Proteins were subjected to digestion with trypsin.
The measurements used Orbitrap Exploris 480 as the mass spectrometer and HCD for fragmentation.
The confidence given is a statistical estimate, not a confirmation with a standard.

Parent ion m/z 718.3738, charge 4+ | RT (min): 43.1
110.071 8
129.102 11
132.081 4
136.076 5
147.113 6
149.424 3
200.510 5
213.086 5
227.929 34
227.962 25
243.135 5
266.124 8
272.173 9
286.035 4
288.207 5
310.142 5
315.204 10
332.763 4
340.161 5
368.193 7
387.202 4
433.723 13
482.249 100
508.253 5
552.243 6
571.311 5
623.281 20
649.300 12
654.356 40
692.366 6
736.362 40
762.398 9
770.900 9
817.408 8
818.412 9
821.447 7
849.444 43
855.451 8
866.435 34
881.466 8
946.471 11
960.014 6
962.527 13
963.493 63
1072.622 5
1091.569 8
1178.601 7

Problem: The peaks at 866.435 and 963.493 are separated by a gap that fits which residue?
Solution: The interval measures 97.058 and matches proline (P), residue mass 97.053.

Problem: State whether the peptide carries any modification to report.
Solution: Modifications to report: none.

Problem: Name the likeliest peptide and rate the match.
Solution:
1. HQIEDLIIESSKFPAAQPPDPNQPAK [0.99]

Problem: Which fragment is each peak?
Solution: H immonium = 110.071, y1-H2O = 129.102, y1 = 147.113, int PD = 213.086, int IE = 243.135, b2 = 266.124, int PPD = 310.142, y3 = 315.204, int PNQ = 340.161, int PAAQ = 368.193, int FPAA = 387.202, y8²⁺ = 433.723, y9²⁺ = 482.249, b4 = 508.253, int PDPNQ = 552.243, b5 = 623.281, y6 = 654.356, b6 = 736.362, b13-NH3²⁺ = 762.398, b13²⁺ = 770.900, a7 = 821.447, b7 = 849.444, y8 = 866.435, b16-H2O²⁺ = 881.466, y9-NH3 = 946.471, b8 = 962.527, y9 = 963.493, b9 = 1091.569, b10 = 1178.601

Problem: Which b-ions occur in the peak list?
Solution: b2, b4, b5, b6, b7, b8, b9, b10 and b13.

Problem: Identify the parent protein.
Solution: Dematin (Dmtn, A0AAX6PCB6, Heterocephalus glaber), residues 161 to 186 (shared; other genes: 1).

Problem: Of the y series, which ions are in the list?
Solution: y1, y3, y6, y8 and y9.